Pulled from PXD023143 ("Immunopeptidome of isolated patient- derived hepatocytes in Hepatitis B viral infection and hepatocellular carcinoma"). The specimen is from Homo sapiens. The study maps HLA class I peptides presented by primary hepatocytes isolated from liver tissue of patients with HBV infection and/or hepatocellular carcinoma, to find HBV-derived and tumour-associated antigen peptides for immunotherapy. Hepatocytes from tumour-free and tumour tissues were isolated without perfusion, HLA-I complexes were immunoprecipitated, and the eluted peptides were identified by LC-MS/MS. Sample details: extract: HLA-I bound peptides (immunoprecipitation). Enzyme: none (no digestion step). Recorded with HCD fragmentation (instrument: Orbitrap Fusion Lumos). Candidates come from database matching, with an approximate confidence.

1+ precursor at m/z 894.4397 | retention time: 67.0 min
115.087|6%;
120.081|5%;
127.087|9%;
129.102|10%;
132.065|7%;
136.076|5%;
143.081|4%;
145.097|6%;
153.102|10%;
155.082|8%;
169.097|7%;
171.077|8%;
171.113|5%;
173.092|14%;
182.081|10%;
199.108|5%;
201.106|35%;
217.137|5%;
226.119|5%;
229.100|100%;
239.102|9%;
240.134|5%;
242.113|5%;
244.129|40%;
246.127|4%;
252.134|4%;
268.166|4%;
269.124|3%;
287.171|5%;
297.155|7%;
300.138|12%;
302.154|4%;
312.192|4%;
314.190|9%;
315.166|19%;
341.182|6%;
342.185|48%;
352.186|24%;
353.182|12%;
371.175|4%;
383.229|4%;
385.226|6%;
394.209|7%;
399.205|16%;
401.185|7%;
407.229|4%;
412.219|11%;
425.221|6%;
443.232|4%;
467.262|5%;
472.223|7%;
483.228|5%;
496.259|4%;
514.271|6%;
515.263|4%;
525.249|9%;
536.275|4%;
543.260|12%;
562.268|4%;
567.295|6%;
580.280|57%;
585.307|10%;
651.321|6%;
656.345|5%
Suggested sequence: TAAAPMIGY (prob. 99%)
Elemental formula: C40H63N9O12S
Error: +0.8 ppm
Share of listed intensity explained: 49%
Bonds covered: 7 of 8
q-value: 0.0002
Protein match: Probable ATP-dependent RNA helicase DDX5 (DDX5, P17844)
Protein positions: 598-606
Protein's organism: Homo sapiens
Precursor neutral mass: 893.432 Da
Order taken from the database: T1-A2
Marked peaks: 182.081: y1; 239.102: y2; 352.186: y3; 483.228: y4; 580.280: y5; 651.321: y6; 173.092: b2; 244.129: b3; 315.166: b4; 412.219: b5; 543.260: b6; 656.345: b7; 297.155: b4-H2O; 394.209: b5-H2O; 525.249: b6-H2O; 145.097: a2; 287.171: a4; 515.263: a6; 240.134: int(AAP); 300.138: int(APM); 302.154: int(MIG); 342.185: int(PMI); 371.175: int(AAPM); 399.205: int(PMIG); 136.076: immonium Y